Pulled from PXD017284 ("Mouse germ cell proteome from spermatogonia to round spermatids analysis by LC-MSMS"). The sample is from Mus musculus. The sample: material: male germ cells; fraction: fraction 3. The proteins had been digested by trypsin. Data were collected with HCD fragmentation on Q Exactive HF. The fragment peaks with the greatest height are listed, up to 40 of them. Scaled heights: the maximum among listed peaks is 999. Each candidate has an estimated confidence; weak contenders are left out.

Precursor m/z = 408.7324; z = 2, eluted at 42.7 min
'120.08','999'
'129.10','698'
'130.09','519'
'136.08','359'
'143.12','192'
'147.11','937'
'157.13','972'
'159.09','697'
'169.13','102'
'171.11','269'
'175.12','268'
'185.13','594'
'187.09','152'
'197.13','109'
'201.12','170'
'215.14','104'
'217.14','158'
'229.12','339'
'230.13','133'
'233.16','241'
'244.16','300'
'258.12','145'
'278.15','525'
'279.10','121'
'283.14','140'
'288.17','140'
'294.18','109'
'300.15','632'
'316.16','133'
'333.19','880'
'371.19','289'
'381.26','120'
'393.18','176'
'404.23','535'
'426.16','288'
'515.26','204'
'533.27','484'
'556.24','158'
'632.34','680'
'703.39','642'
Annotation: 147.11 y(1) +K, 333.19 y(2) +W, 404.23 y(3) +A, 533.27 y(4) +E, 632.34 y(5) +V, 185.13 b(2) +LA, 129.10 y(1)-H2O, 130.09 y(1)-NH3, 316.16 y(2)-NH3, 515.26 y(4)-H2O, 157.13 a(2), 143.12 internal AV-CO, 171.11 internal AV, 201.12 internal VE-CO, 229.12 internal VE, 230.13 internal AW-CO, 258.12 internal AW, 300.15 internal AVE, 371.19 internal AVEA, 159.09 Imm-W
Best hit: LAVEAWK
Confidence in the match: 99%
Mods: none
Elemental formula: C39H61N9O10
Monoisotopic mass: 815.4541 Da
Precursor error: -4.8 ppm
Stretches of unproven order: L1-A2